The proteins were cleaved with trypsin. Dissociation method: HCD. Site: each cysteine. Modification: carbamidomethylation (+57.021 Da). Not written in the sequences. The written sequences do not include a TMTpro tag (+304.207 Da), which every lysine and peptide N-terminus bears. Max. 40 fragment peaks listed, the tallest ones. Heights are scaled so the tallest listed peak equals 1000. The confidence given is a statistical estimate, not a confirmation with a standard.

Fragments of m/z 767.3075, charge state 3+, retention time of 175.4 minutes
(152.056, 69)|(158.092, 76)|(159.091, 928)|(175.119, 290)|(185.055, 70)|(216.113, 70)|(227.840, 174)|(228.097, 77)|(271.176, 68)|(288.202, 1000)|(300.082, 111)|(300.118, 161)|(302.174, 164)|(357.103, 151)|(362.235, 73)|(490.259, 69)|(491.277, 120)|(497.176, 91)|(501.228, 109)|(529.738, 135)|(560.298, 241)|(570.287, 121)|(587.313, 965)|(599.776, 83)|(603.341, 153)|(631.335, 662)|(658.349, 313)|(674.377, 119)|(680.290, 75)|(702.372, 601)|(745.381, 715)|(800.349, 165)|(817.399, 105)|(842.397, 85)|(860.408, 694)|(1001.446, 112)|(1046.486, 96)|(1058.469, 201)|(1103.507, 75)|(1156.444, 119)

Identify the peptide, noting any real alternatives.
1) GES(ph)AADS(ph)DGWDSAPSDLR: 99%

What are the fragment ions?
175.119 (y1) | 288.202 (y2) | 490.259 (y4) | 587.313 (y5) | 658.349 (y6) | 745.381 (y7) | 860.408 (y8) | 1046.486 (y9) | 1103.507 (y10) | 362.235 (b1) | 491.277 (b2) | 800.349 (b5) | 158.092 (y1-NH3) | 271.176 (y2-NH3) | 570.287 (y5-NH3) | 842.397 (y8-H2O) | 560.298 (b3-H3PO4) | 631.335 (b4-H3PO4) | 702.372 (b5-H3PO4) | 817.399 (b6-H3PO4) | 1156.444 (b9-H3PO4) | 300.118 (internal PSD) | 159.091 (imm. W)

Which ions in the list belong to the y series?
y1, y2, y4, y5, y6, y7, y8, y9 and y10.

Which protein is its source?
PHD finger protein 23 (PHF23, Q9BUL5), residues 68 to 85.

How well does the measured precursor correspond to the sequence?
Theory gives m/z 767.3074; the error is then +0.1 ppm.